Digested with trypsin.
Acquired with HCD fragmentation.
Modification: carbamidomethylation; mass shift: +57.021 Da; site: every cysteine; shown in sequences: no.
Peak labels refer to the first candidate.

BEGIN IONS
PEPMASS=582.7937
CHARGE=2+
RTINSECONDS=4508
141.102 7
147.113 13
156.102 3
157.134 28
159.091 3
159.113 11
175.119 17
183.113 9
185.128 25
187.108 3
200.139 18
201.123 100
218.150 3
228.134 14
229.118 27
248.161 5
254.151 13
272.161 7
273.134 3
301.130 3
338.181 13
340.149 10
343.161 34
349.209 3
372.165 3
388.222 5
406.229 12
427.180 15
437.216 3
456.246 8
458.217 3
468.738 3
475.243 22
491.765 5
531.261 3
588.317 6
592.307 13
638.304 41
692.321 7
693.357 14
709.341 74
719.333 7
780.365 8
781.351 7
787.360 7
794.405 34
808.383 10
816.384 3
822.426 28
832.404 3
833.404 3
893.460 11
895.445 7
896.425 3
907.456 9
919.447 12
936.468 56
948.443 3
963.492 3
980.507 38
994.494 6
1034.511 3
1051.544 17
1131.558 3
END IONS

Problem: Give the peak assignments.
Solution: y1 +R (175.12), y2 +Y (338.18), y3 +H (475.24), y4 +Y (638.30), y5 +A (709.34), y6 +L (822.43), y7 +N (936.47), y7^2 (468.74), b2 +DI (229.12), b3 +N (343.16), b4 +L (456.25), y3-17 (458.22), y5-17 (692.32), y7-17 (919.45), a2 (201.12), internal-IN-28 (200.14), internal-IN (228.13), internal-YH-28 (273.13), internal-YH (301.13), internal-AYH (372.17)

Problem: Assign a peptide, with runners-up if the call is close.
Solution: DINLAYHYR
Chance of being right: 90%
Alternatives: DLNLAYHYR 10%
Mass alone cannot separate the I and L versions.
Further peaks fit a co-eluting peptide: IASVTTWGTTK/2 at m/z 582.82, with y1 (147.11), b2 (185.13), y2 (248.16), b3 (272.16), y3 (349.21), y4 (406.23), y5 (592.31), y6 (693.36), y7 (794.41), y9 (980.51), y10 (1051.54)